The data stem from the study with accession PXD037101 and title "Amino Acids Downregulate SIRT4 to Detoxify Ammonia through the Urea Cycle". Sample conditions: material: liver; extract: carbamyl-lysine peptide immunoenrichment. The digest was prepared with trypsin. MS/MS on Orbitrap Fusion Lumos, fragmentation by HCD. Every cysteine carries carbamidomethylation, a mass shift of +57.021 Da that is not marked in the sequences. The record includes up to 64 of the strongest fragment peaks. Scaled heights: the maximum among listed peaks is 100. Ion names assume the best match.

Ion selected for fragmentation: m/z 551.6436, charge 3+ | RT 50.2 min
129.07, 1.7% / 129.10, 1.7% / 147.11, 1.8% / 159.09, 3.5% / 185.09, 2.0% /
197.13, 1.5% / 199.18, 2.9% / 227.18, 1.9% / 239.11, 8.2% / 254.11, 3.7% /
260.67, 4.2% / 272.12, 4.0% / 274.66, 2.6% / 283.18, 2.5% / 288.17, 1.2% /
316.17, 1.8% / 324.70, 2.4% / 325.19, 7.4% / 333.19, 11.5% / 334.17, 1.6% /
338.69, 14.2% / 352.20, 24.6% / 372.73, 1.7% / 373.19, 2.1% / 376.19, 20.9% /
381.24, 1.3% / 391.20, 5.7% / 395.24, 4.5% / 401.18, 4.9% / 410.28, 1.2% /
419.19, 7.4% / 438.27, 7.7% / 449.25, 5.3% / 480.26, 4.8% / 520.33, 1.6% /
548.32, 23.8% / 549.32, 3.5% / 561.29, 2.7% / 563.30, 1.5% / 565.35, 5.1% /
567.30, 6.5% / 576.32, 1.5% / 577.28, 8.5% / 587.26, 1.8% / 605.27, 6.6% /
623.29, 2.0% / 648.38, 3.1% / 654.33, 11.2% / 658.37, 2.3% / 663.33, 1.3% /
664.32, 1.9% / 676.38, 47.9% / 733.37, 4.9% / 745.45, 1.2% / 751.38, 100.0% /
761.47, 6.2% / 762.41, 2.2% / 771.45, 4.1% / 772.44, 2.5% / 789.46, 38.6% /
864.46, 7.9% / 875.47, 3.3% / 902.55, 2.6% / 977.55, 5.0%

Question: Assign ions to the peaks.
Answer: 129.10 y1-H2O, 147.11 y1, 159.09 Imm-W, 185.09 PS internal, 197.13 PV internal, 199.18 LL-CO internal, 227.18 LL internal, 239.11 b2, 254.11 PSS-H2O internal, 272.12 PSS internal, 274.66 b5^2, 316.17 y2-NH3, 325.19 PVQ internal, 333.19 y2, 338.69 b6^2, 352.20 b3, 376.19 y6^2, 395.24 b7^2, 419.19 PSSF internal, 438.27 LPVQ internal, 449.25 b4, 480.26 y3, 520.33 a5, 548.32 b5, 567.30 y4, 605.27 PSSFW internal, 648.38 a6, 654.33 y5, 658.37 b6-H2O, 676.38 b6, 733.37 y6-H2O, 751.38 y6, 761.47 a7, 771.45 b7-H2O, 772.44 b7-NH3, 789.46 b7, 864.46 y7, 902.55 b8, 977.55 y8

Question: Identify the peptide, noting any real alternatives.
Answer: THLPVQLLPSSFWK - 0.99

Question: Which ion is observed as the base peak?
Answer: m/z 751.38 is labelled y6, which refers to the last 6 residues (PSSFWK), charge 1+.